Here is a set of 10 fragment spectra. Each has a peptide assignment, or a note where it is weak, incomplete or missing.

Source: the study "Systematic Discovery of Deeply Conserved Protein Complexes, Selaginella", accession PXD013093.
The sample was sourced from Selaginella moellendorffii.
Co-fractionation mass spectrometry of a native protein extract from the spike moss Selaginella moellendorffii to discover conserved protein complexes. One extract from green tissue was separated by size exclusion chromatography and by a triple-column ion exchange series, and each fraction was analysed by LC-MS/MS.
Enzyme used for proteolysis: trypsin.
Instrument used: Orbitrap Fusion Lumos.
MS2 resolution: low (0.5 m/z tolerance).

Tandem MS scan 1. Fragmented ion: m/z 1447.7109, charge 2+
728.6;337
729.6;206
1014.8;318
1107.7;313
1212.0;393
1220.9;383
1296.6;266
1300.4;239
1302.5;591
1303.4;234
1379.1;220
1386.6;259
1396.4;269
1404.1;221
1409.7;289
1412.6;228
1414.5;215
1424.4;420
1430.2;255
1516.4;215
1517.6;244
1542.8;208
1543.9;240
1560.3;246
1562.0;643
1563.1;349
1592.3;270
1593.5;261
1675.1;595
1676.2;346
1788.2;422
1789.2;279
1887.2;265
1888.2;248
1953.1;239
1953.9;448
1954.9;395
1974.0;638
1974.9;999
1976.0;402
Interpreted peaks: y7 = 728.6; y10 = 1014.8; y15 = 1562.0; y16 = 1675.1; y17 = 1788.2; y18 = 1887.2; b10 = 1107.7; b11 = 1220.9; y15-H2O = 1543.9; y7 13C = 729.6; y15 13C = 1563.1; y16 13C = 1676.2; y17 13C = 1789.2; y18 13C = 1888.2
Suggested sequence: FGFAEDEIVVLIDTDSEGTQPTGANIR (prob. 0.60); alternatively another sequence or form (prob. 0.40)

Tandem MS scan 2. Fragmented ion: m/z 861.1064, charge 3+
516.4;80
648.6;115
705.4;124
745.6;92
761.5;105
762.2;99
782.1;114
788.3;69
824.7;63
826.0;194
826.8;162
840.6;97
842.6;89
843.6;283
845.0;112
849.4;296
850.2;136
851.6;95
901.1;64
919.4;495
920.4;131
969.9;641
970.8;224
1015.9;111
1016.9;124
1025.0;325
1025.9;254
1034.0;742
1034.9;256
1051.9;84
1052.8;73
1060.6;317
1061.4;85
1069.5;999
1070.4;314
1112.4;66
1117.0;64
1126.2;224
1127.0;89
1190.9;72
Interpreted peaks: y11++ = 648.6; y12++ = 705.4; y13++ = 761.5; y14++ = 826.0; y15++ = 919.4; y16++ = 969.9; y17++ = 1034.0; y18++ = 1069.5; b5 = 516.4; b9 = 1060.6; b15++ = 849.4; b9 13C = 1061.4
Suggested sequence: SDELAQTWEIISPLLEEIETHK (prob. 0.90)
Molecular formula: C115H181N27O40 | Mass error: +0.6 ppm

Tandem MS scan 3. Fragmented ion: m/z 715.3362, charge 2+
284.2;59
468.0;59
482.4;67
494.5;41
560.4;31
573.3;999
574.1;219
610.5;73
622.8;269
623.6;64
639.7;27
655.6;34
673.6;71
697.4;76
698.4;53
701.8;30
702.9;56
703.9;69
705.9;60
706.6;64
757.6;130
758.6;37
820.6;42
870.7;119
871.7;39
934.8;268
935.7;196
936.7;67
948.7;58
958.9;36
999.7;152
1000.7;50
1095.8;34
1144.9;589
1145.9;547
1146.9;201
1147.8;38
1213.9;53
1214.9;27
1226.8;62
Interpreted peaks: y4 = 482.4; y5 = 610.5; y6 = 757.6; y7 = 870.7; y8 = 999.7; y10 = 1213.9; b5 = 560.4; b6 = 673.6; b7 = 820.6; b8 = 948.7; b9 = 1095.8; b10 = 1226.8; b6-H2O = 655.6; precursor-H2O++ = 706.6; y6 13C = 758.6; y7 13C = 871.7; y8 13C = 1000.7; y10 13C = 1214.9
Suggested sequence: SEDVELFQFMGK (prob. 0.90)
Molecular formula: C64H96N14O21S | Mass error: -1.2 ppm

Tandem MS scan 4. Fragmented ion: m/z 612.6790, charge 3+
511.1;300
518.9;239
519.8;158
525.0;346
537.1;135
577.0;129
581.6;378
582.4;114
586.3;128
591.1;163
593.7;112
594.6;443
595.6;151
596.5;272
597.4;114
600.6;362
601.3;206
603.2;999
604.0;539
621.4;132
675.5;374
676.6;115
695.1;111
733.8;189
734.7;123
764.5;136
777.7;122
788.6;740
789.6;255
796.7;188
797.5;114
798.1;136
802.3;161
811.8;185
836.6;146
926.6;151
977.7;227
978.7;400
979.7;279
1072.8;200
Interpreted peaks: y6 = 675.5; y7 = 788.6; y11 = 1072.8; y11++ = 537.1; y15++ = 733.8; y16++ = 798.1; b5 = 596.5; b7 = 764.5; b11++ = 525.0; b12++ = 581.6; b16++ = 802.3; b17-H2O++ = 836.6; b5 13C = 597.4; y6 13C = 676.6; y7 13C = 789.6
Suggested sequence: IKEPQPAGGGLIDNLVSK (prob. 0.90)
Molecular formula: C81H138N22O26 | Mass error: -0.1 ppm

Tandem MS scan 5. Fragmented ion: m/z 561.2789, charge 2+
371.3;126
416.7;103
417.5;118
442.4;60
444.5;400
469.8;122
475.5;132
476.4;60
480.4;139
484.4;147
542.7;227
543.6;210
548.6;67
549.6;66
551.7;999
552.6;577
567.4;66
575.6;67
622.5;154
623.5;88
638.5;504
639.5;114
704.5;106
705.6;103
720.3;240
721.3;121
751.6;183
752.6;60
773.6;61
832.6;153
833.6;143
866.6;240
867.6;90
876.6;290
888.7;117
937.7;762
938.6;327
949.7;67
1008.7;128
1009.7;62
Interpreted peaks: y4 = 480.4; y5 = 567.4; y6 = 638.5; y7 = 751.6; y8 = 866.6; y9 = 937.7; y10 = 1008.7; b4 = 371.3; b5 = 484.4; b8 = 773.6; b9 = 888.7; y6 13C = 639.5; y7 13C = 752.6; y8 13C = 867.6; y9 13C = 938.6; y10 13C = 1009.7
Suggested sequence: IAADLASMDSK (prob. 0.99)
Molecular formula: C46H80N12O18S | Mass error: -0.2 ppm

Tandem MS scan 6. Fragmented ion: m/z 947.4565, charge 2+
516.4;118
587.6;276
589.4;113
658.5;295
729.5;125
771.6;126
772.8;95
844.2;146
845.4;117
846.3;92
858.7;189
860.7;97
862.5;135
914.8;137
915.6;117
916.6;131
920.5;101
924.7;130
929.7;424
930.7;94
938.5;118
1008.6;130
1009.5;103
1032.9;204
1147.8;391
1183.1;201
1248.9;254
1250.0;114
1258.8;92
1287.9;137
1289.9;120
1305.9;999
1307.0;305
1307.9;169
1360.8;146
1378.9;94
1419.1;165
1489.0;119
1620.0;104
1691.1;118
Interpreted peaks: y6 = 516.4; y7 = 587.6; y8 = 658.5; y9 = 771.6; y10 = 858.7; y12 = 1032.9; y13 = 1147.8; y14 = 1248.9; y15 = 1305.9; y16 = 1419.1; b6 = 589.4; b9 = 862.5; b15 = 1378.9; b18 = 1620.0; y15-H2O = 1287.9; b8-H2O = 729.5; b14-H2O = 1289.9; b15-H2O = 1360.8; a11 = 1008.6; y17-NH3 or b17-H2O = 1489.0; b19 or y19-NH3 = 1691.1; precursor-H2O++ = 938.5; y14 13C = 1250.0; y15 13C = 1307.0
Suggested sequence: GESDSLGTDSSSLAAGALAGK (prob. 0.99)
Molecular formula: C76H128N22O34 | Mass error: +1.1 ppm

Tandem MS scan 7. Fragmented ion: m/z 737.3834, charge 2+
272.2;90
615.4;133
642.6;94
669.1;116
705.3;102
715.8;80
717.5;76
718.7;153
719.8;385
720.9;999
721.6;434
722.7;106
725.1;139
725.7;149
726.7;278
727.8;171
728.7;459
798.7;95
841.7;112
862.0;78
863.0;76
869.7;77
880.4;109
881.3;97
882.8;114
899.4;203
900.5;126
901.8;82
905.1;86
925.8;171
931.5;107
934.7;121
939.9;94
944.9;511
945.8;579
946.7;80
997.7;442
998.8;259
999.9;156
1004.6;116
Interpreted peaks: y9 = 997.7; b9 = 1004.6; precursor-H2O++ = 728.7; y9 13C = 998.8
Suggested sequence: YTVIPDSDLPPTR (prob. 0.90)
Molecular formula: C66H104N16O22 | Mass error: +0.8 ppm

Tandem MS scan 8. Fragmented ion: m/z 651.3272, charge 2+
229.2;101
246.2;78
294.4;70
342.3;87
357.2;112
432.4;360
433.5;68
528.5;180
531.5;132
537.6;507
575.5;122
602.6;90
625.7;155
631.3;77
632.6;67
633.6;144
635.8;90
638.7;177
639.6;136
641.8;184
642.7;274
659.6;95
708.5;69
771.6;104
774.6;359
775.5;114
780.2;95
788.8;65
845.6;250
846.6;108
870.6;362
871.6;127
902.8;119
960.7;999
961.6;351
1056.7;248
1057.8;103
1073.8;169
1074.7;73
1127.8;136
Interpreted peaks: y2 = 246.2; y3 = 432.4; y4 = 531.5; y5 = 659.6; y6 = 774.6; y7 = 845.6; y8 = 960.7; y9 = 1073.8; y9++ = 537.6; b2 = 229.2; b3 = 342.3; b5 = 528.5; b7 = 771.6; b8 = 870.6; b9 = 1056.7; b10 = 1127.8; precursor-H2O++ = 642.7; y3 13C = 433.5; y6 13C = 775.5; y7 13C = 846.6; b8 13C = 871.6; y8 13C = 961.6; b9 13C = 1057.8; y9 13C = 1074.7
Suggested sequence: DLIDADQVWAR (prob. 0.99)
Molecular formula: C57H88N16O19 | Mass error: -1.0 ppm

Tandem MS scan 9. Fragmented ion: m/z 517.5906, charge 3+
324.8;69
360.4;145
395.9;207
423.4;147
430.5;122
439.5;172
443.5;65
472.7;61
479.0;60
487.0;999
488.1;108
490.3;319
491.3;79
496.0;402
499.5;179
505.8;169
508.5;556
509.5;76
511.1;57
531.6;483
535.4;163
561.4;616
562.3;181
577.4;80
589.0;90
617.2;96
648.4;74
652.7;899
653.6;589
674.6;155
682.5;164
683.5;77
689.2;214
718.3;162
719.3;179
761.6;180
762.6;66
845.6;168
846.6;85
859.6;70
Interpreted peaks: y4 = 490.3; y5 = 561.4; y6 = 674.6; y7 = 761.6; b6 = 577.4; b7 = 648.4; b7++ = 324.8; b8 = 719.3; b8++ = 360.4; b9++ = 395.9; b10++ = 439.5; b11++ = 496.0; b12++ = 531.6; b13++ = 589.0; b15++ = 689.2; y9-H2O++ = 443.5; y10-H2O++ = 479.0; b10-H2O = 859.6; b10-H2O++ = 430.5; b11-H2O++ = 487.0; y4 13C = 491.3; y5 13C = 562.3; y7 13C = 762.6
Suggested sequence: HAGDPVAAASLADEAR (prob. 0.99)
Molecular formula: C64H103N21O24 | Mass error: +1.0 ppm

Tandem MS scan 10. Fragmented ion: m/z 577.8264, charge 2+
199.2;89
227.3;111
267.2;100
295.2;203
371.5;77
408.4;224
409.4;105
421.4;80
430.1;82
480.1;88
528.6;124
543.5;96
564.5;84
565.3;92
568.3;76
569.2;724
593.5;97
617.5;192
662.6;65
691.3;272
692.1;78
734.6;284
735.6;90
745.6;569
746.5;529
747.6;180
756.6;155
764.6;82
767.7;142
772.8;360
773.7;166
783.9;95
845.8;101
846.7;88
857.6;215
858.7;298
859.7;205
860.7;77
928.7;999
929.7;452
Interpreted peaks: y5 = 593.5; y6 = 756.6; y7 = 857.6; y8 = 928.7; b2 = 227.3; a2 = 199.2; a4 = 371.5; precursor-H2O++ = 569.2; y8 13C = 929.7
Suggested sequence: LLATYFLGEK (prob. 0.90)
Molecular formula: C56H87N11O15 | Mass error: -0.1 ppm